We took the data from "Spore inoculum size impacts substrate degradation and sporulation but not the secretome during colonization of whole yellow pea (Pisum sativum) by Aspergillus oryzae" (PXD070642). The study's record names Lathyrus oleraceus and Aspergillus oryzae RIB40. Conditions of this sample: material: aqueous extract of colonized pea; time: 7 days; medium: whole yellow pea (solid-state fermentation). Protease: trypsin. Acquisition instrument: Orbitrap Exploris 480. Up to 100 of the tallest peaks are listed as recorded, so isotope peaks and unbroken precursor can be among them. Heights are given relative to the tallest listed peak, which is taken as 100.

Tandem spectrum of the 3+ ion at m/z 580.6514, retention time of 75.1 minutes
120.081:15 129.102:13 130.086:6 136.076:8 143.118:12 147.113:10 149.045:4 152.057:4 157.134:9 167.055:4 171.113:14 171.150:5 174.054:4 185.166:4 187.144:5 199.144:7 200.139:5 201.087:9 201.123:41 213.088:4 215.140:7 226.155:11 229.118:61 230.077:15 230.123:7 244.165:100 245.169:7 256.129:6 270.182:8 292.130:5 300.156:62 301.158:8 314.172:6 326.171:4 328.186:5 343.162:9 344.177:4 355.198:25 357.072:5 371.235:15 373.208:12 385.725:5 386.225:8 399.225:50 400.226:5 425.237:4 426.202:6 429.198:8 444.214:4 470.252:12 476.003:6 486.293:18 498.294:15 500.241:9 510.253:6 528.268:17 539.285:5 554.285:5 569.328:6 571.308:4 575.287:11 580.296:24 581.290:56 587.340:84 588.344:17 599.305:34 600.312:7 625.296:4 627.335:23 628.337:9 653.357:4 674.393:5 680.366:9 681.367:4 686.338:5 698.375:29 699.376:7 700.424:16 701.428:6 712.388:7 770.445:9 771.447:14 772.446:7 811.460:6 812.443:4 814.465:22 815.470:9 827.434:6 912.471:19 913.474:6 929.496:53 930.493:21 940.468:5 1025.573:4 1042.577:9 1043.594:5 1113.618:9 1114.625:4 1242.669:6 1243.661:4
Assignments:
- y1, 147.113
- y2, 244.165
- y3, 373.208
- y4, 486.293
- y5, 587.340
- y6, 700.424
- y7, 814.465
- y8, 929.496
- y9, 1042.577
- y10, 1113.618
- y11, 1242.669
- b2, 229.118
- b3, 300.156
- b4, 399.225
- b5, 498.294
- b6, 627.335
- b7, 698.375
- b8, 811.460
- y1-H2O, 129.102
- y1-NH3, 130.086
- y2-H2O, 226.155
- y3-H2O, 355.198
- y5-H2O, 569.328
- y8-NH3, 912.471
- y13-NH3++, 712.388
- b7-H2O, 680.366
- a2, 201.123
- internal AV-CO, 143.118
- internal AV, 171.113
- internal VV-CO, 171.150
- internal IT-CO, 187.144
- internal VV, 199.144
- internal EA, 201.087
- internal IT, 215.140
- internal DN, 230.077
- internal AVV, 270.182
- internal EAI, 314.172
- internal VVE, 328.186
- internal IDN, 343.162
- internal EAID, 429.198
- b2 iso1, 230.123
- y2 iso1, 245.169
- b3 iso1, 301.158
- b4 iso1, 400.226
- y5 iso1, 588.344
- b6 iso1, 628.337
- b7-H2O iso1, 681.367
- b7 iso1, 699.376
- y6 iso1, 701.428
- y7 iso1, 815.470
- y8-NH3 iso1, 913.474
- y8 iso1, 930.493
- y10 iso1, 1114.625
Peptide matches:
#1 VEAVVEAIDNITLEPK (almost certain, 99%)
Modified residues: none; Chemical formula: C77H130N18O27; Mass error: -1.7 ppm; Bond coverage: 14 of 15; Measured neutral mass: 1738.932 Da; Order not shown by the fragments: V1-E2